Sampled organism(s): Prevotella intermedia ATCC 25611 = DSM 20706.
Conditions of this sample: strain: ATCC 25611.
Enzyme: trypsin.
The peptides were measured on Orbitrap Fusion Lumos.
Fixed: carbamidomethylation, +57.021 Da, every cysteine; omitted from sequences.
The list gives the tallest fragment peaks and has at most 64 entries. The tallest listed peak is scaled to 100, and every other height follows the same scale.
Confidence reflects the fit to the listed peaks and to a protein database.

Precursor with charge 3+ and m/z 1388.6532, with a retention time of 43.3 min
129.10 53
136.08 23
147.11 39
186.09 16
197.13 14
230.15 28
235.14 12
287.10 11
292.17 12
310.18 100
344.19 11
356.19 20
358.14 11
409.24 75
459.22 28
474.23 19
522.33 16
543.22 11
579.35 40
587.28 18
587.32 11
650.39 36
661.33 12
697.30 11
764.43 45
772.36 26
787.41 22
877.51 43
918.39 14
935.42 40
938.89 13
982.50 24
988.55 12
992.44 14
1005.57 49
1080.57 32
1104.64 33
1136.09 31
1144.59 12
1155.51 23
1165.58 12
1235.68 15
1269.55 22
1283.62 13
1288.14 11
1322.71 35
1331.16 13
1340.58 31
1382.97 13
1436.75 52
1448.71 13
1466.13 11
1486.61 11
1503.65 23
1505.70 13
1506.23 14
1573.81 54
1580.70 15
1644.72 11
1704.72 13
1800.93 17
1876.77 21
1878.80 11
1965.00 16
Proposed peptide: TKNDGAGQYGYNAYSNGDQPVYNIHNSMVQLNAGIVYK (near certain, 99%)
Formula: C182H271N51O60S
Monoisotopic mass: 4162.9443 Da
Backbone bonds with an ion: 30 of 37
Measured neutral mass: 4162.938 Da
Order not shown by the fragments: T1-K2, G5-A6, G7-Q8, S15-N16, G17-D18, P20-V21, N23-I24
Ions assigned: y1-H2O = 129.10; immonium Y = 136.08; y1 = 147.11; internal GQ = 186.09; internal PV = 197.13; b2 = 230.15; internal NDG = 287.10; y2-H2O = 292.17; y2 = 310.18; b3 = 344.19; internal QLN = 356.19; internal NDGA = 358.14; y3 = 409.24; b4 = 459.22; internal PVYN = 474.23; y4 = 522.33; y5 = 579.35; b6 = 587.28; internal PVYNI = 587.32; y6 = 650.39; y7 = 764.43; b8 = 772.36; y14++ = 787.41; y8 = 877.51; b9-NH3 = 918.39; b9 = 935.42; b18++ = 938.89; y17++ = 982.50; y9-NH3 = 988.55; b10 = 992.44; y9 = 1005.57; y19++ = 1080.57; y10 = 1104.64; y20-NH3++ = 1136.09; y20++ = 1144.59; b11 = 1155.51; y11 = 1235.68; b12 = 1269.55; y12 = 1322.71; y24++ = 1331.16; b13 = 1340.58; precursor-NH3+++ = 1382.97; y13 = 1436.75; b14-NH3 = 1486.61; b14 = 1503.65; y14 = 1573.81; b16 = 1704.72; y16 = 1800.93; b18 = 1876.77